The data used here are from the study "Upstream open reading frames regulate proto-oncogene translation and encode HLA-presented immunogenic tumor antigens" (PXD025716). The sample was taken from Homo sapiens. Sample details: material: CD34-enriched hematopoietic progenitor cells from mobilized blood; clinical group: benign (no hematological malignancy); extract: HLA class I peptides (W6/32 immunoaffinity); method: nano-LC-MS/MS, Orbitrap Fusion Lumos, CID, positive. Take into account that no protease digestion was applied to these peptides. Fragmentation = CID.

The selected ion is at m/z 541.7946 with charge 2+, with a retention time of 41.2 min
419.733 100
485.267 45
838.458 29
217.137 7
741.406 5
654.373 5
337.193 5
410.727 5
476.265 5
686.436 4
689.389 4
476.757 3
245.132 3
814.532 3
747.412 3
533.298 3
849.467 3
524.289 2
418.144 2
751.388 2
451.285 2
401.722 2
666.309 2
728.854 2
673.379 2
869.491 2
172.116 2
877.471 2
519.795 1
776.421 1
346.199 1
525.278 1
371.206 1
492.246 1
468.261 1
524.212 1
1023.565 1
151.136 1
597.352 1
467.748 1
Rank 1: MLPSGFRKF
Est. probability: 0.99
Elemental formula: C51H79N13O11S
Calculated monoisotopic mass: 1081.5743 Da
Explained intensity: 59%
Backbone bonds with an ion: 4 of 8
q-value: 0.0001
Protein: Large ribosomal subunit protein eL32 (RPL32, P62910)
Residues whose order the peaks leave open: M1-L2, F6-F9
Annotated peaks: 217.137 = a2; 245.132 = b2; 371.206 = y6++; 410.727 = y7-H2O++; 419.733 = y7++; 597.352 = y4; 654.373 = y5; 673.379 = int(PSGFRK); 741.406 = y6; 838.458 = y7